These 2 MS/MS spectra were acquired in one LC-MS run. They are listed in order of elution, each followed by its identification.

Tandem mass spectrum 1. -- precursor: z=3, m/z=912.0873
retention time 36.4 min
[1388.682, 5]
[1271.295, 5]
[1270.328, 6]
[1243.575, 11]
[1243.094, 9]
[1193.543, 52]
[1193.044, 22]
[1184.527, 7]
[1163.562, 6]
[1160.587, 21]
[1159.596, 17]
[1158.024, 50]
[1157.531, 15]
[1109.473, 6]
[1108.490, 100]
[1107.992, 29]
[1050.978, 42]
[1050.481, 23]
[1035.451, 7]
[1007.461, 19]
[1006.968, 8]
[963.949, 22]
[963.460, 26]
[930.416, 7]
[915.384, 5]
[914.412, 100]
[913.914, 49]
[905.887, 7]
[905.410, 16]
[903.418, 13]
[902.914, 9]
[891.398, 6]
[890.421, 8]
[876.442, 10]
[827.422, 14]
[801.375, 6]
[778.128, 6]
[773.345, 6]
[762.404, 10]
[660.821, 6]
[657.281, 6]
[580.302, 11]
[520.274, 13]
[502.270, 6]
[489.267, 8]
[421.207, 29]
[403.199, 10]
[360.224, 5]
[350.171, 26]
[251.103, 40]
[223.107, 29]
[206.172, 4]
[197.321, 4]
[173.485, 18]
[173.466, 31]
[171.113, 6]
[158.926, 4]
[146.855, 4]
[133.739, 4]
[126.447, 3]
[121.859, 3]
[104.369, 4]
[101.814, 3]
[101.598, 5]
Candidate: SYVAVDSSVPEGTTC(cam)PVSNSSVENVK with a sodium ion in place of a proton (+21.982 Da) (unlocalised)
Confidence: highly likely, 90%
Observed mass: 2733.240 Da
Assignments:
y17(2+) isotope: 914.412
y23(2+) isotope: 1193.543
y17(2+): 913.914
y20(2+) isotope: 1050.978
b2: 251.103
b4: 421.207
y21(2+): 1107.992
a2: 223.107
b3: 350.171
y20(2+): 1050.481
y23(2+): 1193.044
y11: 1159.596
y17-NH3(2+): 905.410
y22(2+): 1157.531
b5: 520.274
y11(2+): 580.302
y8: 876.442
b4-H2O: 403.199
y7: 762.404
y19(2+): 1006.968
y4: 489.267
b9-H2O: 890.421
y23-NH3(2+): 1184.527
b5-H2O: 502.270
y3: 360.224

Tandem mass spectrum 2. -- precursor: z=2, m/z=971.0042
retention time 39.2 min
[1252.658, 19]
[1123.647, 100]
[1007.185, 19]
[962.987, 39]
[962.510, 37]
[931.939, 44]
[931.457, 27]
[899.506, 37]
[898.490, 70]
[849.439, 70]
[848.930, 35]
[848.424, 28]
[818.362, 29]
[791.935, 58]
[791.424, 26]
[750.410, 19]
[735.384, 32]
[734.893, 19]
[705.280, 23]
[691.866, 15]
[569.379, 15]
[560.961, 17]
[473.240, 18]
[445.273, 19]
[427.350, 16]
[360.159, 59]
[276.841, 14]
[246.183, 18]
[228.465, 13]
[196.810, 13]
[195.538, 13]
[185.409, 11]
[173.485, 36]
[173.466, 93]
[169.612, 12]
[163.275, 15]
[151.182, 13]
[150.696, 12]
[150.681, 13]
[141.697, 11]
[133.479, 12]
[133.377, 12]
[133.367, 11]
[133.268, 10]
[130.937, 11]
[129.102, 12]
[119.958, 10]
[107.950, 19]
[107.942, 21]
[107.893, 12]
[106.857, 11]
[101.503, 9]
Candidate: MLDLSEEPKPENIAQVK
Confidence: highly likely, 90%
Molecular formula: C84H141N21O29S
Bonds covered: 7 of 16
Observed mass: 1939.994 Da
Specificity: one end was not made by the enzyme
Assignments:
y10: 1123.647
y8: 898.490
y15(2+) isotope: 849.439
b3: 360.159
y15(2+): 848.930
b7: 818.362
b15(2+): 848.424
y14(2+): 791.424
y13(2+): 734.893
y4: 445.273
b4: 473.240
y2: 246.183
y1-H2O: 129.102

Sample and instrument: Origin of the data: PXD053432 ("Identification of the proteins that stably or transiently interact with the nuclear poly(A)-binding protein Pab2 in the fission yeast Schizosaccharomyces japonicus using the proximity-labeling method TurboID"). Species: Schizosaccharomyces japonicus. Cells lysed in RIPA buffer; biotinylated proteins captured on streptavidin beads, trypsin-digested, desalted on SOLAµ plates; label-free nanoLC-MS/MS (Easy-nLC 1200, 60-min C18 gradient) on Orbitrap Fusion; MaxQuant search. Experimental condition: material: vegetative cells; genotype: parental strain (untagged); treatment: no bait (parental control); extract: streptavidin enrichment of biotinylated proteins. The digestion used trypsin. MS2 spectra: HCD, acquired on Orbitrap Fusion.